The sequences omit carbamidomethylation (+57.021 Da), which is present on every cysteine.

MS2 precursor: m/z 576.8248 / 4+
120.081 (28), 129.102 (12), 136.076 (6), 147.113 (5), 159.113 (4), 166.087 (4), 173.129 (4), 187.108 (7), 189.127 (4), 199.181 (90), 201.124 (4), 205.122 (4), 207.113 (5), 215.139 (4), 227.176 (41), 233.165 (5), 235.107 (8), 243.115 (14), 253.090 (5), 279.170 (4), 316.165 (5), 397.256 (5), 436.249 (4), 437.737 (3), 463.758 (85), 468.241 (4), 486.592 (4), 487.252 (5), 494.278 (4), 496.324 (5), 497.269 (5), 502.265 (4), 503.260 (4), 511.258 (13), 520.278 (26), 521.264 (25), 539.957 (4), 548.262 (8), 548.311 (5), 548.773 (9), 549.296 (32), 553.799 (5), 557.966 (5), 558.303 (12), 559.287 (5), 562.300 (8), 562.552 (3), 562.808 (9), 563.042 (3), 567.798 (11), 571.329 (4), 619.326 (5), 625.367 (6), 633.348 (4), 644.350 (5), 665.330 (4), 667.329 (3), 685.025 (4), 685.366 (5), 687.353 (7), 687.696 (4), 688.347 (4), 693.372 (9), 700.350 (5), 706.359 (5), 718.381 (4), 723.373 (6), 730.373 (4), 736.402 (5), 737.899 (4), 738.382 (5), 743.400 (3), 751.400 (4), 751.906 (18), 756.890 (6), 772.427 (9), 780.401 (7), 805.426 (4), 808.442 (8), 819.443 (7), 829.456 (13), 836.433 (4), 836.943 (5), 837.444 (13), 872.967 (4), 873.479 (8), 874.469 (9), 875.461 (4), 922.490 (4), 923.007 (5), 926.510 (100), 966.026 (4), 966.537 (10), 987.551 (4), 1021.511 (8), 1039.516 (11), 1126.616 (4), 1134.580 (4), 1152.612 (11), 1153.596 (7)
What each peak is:
y8	926.510
a2	199.181
y8^2	463.758
b2	227.176
imm. F	120.081
y18^4	520.278
y7	829.456
y1-H2O	129.102
y18^3	693.372
internal FS	235.107
internal SV	187.108
y5	625.367
y13-NH3^2	756.890
y1	147.113
y11-NH3^2	619.326
y4	496.324
internal FS-CO	207.113
y17^3	644.350
y3	397.256
internal SL-CO	173.129
internal SV-CO	159.113
internal SL	201.124
y15^2	872.967
y10	1126.616
y17^2	966.026
b11^2	633.348
Possible sequences:
- LIFSVSKQFQSLPGFEVHLK (almost certain, 99%)
Precursor mass error: +1.0 ppm
Share of listed intensity explained: 50%
Backbone bonds with an ion: 11 of 19
Residues the ladder does not order: S4-V5, S6-Q10, G14-F15, H18-L19

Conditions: Fragmentation method: HCD. Origin: chemical peptide synthesis.